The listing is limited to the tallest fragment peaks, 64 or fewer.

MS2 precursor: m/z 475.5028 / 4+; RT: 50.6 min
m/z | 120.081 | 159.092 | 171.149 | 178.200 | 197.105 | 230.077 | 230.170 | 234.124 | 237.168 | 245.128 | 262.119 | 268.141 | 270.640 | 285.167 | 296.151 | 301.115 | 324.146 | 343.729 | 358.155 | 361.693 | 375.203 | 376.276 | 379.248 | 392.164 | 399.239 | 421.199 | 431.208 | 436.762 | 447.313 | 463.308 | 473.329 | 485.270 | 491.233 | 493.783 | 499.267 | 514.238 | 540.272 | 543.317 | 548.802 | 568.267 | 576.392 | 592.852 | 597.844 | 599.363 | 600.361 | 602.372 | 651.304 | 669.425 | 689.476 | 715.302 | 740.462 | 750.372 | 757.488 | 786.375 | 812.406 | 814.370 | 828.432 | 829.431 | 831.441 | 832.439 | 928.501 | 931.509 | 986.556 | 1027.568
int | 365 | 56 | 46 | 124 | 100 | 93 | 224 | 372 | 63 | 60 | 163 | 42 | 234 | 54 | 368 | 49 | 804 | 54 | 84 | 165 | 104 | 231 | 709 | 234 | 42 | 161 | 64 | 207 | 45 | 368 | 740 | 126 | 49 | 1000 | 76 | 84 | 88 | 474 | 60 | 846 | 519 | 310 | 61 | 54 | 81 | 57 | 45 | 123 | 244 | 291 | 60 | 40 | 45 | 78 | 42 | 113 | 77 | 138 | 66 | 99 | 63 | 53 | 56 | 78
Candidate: HWPFM(+15.99)VVNDAGRPK(+229.16) (prob. 99%)
Mods: oxidation on M5 and a TMT 6/10/11-plex tag on K14; Elemental formula: C84[13C]4H132N23[15N]O21S; Calculated monoisotopic mass: 1897.9824 Da; Error: -0.2 ppm; Bonds covered: 11 of 13; Source protein: Heat shock cognate 71 kDa protein (Hspa8, P63017); Organism: Mus musculus
What each peak is: F immonium 120.081, W immonium 159.092, int(ND) 230.077, tag ion 230.170, y2^2+ 237.168, int(PF) 245.128, int(AGR) 285.167, a2 296.151, int(NDA) 301.115, b2 324.146, y4^2+ 343.729, b5^2+ 358.155, y1 376.276, y5^2+ 379.248, int(PFM(+15.99)) 392.164, b3 421.199, int(WPF) 431.208, y6^2+ 436.762, y2 473.329, y7-NH3^2+ 485.270, int(PFM(+15.99)V) 491.233, y7^2+ 493.783, a4 540.272, y8^2+ 543.317, b4 568.267, y9^2+ 592.852, b5-CH4SO 651.304, y4-NH3 669.425, b5 715.302, y5-NH3 740.462, b6-CH4SO 750.372, y5 757.488, a6 786.375, b6 814.370, y7 986.556

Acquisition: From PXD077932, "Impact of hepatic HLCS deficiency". The material is from Mus musculus. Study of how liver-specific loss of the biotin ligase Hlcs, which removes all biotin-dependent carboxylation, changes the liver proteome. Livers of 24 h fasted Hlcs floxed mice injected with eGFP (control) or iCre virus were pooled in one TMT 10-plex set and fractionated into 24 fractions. The protease here was trypsin. Which instrument and fragmentation? Orbitrap Fusion Lumos and HCD.